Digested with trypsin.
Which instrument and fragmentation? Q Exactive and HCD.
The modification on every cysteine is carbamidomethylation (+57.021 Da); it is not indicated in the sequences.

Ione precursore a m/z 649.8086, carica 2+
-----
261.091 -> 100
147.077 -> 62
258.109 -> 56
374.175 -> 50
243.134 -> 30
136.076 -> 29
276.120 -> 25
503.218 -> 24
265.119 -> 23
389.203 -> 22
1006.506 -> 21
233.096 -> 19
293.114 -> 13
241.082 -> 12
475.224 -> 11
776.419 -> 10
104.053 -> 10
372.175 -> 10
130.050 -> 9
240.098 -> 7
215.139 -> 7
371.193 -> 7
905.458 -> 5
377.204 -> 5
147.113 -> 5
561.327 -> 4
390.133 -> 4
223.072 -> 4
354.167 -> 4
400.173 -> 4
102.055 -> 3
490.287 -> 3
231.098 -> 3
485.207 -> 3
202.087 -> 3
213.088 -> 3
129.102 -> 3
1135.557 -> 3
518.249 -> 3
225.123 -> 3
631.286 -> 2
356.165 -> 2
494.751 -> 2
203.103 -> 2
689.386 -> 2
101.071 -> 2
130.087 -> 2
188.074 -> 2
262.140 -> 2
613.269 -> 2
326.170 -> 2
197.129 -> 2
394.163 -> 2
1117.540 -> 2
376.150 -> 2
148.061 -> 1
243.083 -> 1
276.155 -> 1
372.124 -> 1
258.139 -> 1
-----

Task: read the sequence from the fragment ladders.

Charge 2+ and m/z 649.8086 put the neutral mass of the precursor at 1297.603 Da.

With water plus a proton (19.018) as the starting point, the y ladder from the C-terminus reads:
y1 147.113: +128.095 = K
y2 276.155: +129.042 = E
y3 377.204: +101.049 = T
y4 490.287: +113.083 = L/I
y5 561.327: +71.040 = A
y6 689.386: +128.059 = Q
y7 776.419: +87.033 = S
y8 905.458: +129.039 = E
y9 1006.506: +101.048 = T
y10 1135.557: +129.051 = E
Subtract the last y ion from the whole peptide (MH+): 163.05 = Y

b ions in order from the N-terminus, measured from a proton (1.007):
b2 293.114: +292.107 = perhaps E + Y (order unknown)
b3 394.163: +101.049 = T

The match is the peptide YETESQALTEK. Its calculated mass is 1297.604 Da. Note that the steps do not separate L from I.

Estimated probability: 99%
Fragment ions:
101.071 immonium Q
102.055 immonium E
129.102 y1-H2O
130.087 y1-NH3
136.076 immonium Y
147.113 y1
265.119 a2
276.155 y2
293.114 b2
376.150 b3-H2O
377.204 y3
394.163 b3
490.287 y4
494.751 y9-H2O²⁺
561.327 y5
689.386 y6
776.419 y7
905.458 y8
1006.506 y9
1117.540 y10-H2O
1135.557 y10